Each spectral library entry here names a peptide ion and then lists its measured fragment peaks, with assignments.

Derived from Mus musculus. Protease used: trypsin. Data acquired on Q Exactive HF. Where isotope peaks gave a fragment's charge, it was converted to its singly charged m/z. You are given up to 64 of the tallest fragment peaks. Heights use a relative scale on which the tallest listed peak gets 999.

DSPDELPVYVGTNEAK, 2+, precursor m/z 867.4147
185.092 14 = internal SP
197.129 20 = internal PV
213.087 101 = internal PD
230.113 11
243.134 11 = internal EL
282.108 15 = b3-H2O
314.134 12
342.129 246 = internal PDE
358.157 41
360.191 23 = internal PVY
397.134 18 = b4-H2O
411.150 10
427.218 32
455.213 165 = internal PDEL
461.236 25 = y4
524.235 29
526.177 40 = b5-H2O
544.188 123 = b5
611.268 16
619.305 133 = y6
629.279 10 = a6
639.261 49 = b6-H2O
657.272 84 = b6
718.372 42 = y7
860.415 21
881.437 121 = y8
980.502 13 = y9
1059.546 21 = y10-H2O
1060.536 25 = y10-NH3
1077.557 999 = y10
1146.587 67
1190.641 100 = y11
1293.658 13
1319.687 31 = y12
1531.761 28 = y14
Conf.: 0.99

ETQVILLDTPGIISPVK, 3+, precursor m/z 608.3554
147.113 99 = y1
155.082 39
175.087 23
175.119 115
177.103 21
182.420 23
185.092 30
185.165 37
190.053 143
199.181 56
200.139 97
201.124 39
213.087 28 = b2-H2O
213.160 22
217.082 31
225.043 39
227.175 53
228.134 25
233.165 241
239.094 21
240.171 28
249.159 23
261.160 71
264.870 30
277.154 25
306.160 56
323.135 112
329.183 28 = internal TQV
330.166 31 = internal LDT
334.155 21
337.089 26
341.145 96 = b3-H2O
341.218 25 = internal QVI
343.234 116 = y3
430.266 85 = y4
440.213 46 = b4-H2O
458.226 30 = b4
504.277 107
523.773 35
543.351 23 = y5
571.309 94 = b5
621.312 30
627.350 39
666.383 22 = b6-H2O
678.358 26
684.393 44 = b6
713.453 168 = y7
716.305 32
738.347 31
772.856 27
810.509 999 = y8
821.424 32
833.375 50
855.889 24
880.587 164
882.457 40
884.490 33
911.545 21
925.100 21
1008.567 27 = y10-H2O
1147.586 23
1678.845 25
1775.289 44
1822.851 700
Conf.: 0.99